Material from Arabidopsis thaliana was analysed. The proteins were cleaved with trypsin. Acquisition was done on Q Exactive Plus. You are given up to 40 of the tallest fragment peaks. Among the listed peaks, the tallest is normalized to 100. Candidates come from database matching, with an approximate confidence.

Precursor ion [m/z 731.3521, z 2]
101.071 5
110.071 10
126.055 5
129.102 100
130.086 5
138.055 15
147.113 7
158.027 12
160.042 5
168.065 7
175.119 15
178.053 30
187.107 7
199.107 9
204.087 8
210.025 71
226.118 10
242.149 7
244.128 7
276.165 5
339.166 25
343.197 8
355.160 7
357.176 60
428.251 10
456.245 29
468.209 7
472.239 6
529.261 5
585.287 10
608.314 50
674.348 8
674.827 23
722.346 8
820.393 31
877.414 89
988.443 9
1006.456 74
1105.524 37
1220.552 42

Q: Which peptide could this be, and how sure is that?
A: [Acetyl]-AKDVEGPDGFQTR, 99%

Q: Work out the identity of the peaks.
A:
101.071  imm Q
175.119  y1
242.149  b2
244.128  internal KD
276.165  y2
339.166  b3-H2O
343.197  internal KDV
357.176  b3
428.251  a4
456.245  b4
472.239  internal KDVE
585.287  b5
608.314  y5
674.827  y12++
722.346  precursor-H2O++
820.393  y7
877.414  y8
988.443  y9-H2O
1006.456  y9
1105.524  y10
1220.552  y11

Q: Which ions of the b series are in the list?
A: b2, b3, b4 and b5.

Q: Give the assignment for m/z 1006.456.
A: The peak at m/z 1006.456 is assigned to y9, which represents the last 9 residues (EGPDGFQTR), charge 1+.

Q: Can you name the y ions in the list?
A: y1, y2, y5, y7, y8, y9, y10, y11 and y12.